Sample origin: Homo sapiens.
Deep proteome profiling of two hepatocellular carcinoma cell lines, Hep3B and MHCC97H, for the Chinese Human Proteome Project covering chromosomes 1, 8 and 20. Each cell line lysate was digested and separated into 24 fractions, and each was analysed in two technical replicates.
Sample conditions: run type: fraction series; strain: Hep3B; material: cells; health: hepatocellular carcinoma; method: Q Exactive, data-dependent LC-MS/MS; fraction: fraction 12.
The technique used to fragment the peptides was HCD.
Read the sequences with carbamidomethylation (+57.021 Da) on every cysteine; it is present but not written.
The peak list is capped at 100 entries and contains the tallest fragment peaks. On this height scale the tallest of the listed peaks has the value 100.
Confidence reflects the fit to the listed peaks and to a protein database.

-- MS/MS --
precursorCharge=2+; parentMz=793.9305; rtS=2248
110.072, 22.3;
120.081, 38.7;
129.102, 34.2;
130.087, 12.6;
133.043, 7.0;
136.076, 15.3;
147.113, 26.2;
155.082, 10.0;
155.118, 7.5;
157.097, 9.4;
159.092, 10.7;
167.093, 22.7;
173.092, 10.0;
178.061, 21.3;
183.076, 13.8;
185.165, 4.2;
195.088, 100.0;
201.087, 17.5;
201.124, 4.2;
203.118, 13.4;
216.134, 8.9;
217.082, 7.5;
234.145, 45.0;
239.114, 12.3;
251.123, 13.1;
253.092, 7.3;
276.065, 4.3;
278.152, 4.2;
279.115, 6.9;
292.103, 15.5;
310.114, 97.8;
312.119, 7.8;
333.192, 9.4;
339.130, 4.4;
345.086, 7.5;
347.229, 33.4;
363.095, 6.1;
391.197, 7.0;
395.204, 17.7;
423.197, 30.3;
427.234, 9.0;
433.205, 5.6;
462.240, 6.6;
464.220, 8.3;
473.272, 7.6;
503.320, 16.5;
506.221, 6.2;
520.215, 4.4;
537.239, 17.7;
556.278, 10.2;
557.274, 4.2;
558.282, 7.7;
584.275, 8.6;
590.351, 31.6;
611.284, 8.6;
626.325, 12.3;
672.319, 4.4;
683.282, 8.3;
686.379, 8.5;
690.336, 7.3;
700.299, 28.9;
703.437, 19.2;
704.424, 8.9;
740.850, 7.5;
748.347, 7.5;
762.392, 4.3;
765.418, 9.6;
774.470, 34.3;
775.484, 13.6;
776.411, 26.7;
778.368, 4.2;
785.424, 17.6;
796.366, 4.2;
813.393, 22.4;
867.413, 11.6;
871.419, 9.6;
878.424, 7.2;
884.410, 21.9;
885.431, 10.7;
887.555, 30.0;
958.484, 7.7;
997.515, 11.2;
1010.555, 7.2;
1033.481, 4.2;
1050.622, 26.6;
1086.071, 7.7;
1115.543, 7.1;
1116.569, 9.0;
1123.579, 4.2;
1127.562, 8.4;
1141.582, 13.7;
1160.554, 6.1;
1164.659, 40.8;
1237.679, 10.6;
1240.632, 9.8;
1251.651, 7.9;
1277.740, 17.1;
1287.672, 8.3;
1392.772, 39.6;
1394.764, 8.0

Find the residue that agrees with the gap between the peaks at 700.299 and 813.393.
It works out to 113.094, which fits leucine or isoleucine (L/I) (residue mass 113.084).

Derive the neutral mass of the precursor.
Using (m/z − 1.00728) × 2, the mass is 1585.846 Da.

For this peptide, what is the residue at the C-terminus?
Lysine [K].

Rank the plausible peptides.
GHDINYLALSGVLSK - 99%

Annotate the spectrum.
147.113: y1+
234.145: y2+
347.229: y3+
503.320: y5+
590.351: y6+
703.437: y7+
774.470: y8+
887.555: y9+
1050.622: y10+
1164.659: y11+
1277.740: y12+
1392.772: y13+
765.418: y14++
195.088: b2+
310.114: b3+
423.197: b4+
537.239: b5+
700.299: b6+
813.393: b7+
997.515: b9+
1240.632: b12+
129.102: y1-H2O+
130.087: y1-NH3+
216.134: y2-H2O+
292.103: b3-H2O+
520.215: b5-NH3+
683.282: b6-NH3+
796.366: b7-NH3+
167.093: a2+
395.204: a4+
785.424: p-NH3++
157.097: GV internal
201.124: LS internal
253.092: HD internal
391.197: INY internal
506.221: DINY internal
110.072: imm(H)
136.076: imm(Y)

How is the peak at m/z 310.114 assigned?
It is b3+ at m/z 310.114: the first 3 residues (GHD), charge 1+.

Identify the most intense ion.
m/z 195.088 is labelled b2+, which refers to the first 2 residues (GH), charge 1+.

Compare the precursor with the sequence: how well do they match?
With a calculated m/z of 793.9305, the error comes to 0.0 ppm.

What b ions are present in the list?
b2, b3, b4, b5, b6, b7, b9 and b12.